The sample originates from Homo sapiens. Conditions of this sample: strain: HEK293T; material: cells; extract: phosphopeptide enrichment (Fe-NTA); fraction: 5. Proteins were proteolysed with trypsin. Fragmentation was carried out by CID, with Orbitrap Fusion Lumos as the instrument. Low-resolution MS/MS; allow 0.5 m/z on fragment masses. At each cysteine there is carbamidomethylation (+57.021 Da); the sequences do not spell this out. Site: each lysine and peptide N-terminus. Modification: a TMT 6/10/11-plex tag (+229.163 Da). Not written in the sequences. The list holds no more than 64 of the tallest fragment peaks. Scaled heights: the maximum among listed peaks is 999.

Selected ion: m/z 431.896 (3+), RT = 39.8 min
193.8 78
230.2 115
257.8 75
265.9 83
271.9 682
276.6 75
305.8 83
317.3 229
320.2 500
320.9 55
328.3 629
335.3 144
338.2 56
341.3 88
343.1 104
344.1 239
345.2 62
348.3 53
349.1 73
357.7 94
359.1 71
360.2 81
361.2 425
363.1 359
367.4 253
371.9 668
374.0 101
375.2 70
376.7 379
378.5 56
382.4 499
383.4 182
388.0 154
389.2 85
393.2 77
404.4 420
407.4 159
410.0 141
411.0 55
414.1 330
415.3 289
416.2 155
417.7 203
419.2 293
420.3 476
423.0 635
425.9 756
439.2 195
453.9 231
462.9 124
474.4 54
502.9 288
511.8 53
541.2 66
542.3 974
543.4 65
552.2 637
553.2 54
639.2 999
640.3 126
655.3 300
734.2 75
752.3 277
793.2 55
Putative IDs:
- SPQLSLS(ph)PR - 0.98
Mods: phosphorylation on S7
Theoretical neutral mass: 1292.6693 Da
Bonds covered: 7 of 8
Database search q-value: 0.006
Organism: Homo sapiens
Precursor neutral mass: 1292.666 Da
Annotated peaks:
- 271.9: y2
- 276.6: y4++
- 317.3: b1
- 320.2: y5++
- 328.3: b4++
- 371.9: b5++
- 376.7: y6++
- 414.1: b2
- 419.2: b6-H2O++
- 425.9: parent-H2O+++
- 439.2: y3
- 462.9: b7-H3PO4++
- 502.9: b7-H2O++
- 541.2: y5-H3PO4
- 542.3: b3
- 543.4: b3 isotope
- 552.2: y4
- 553.2: y4 isotope
- 639.2: y5
- 640.3: y5 isotope
- 655.3: b4
- 734.2: y6-H2O
- 752.3: y6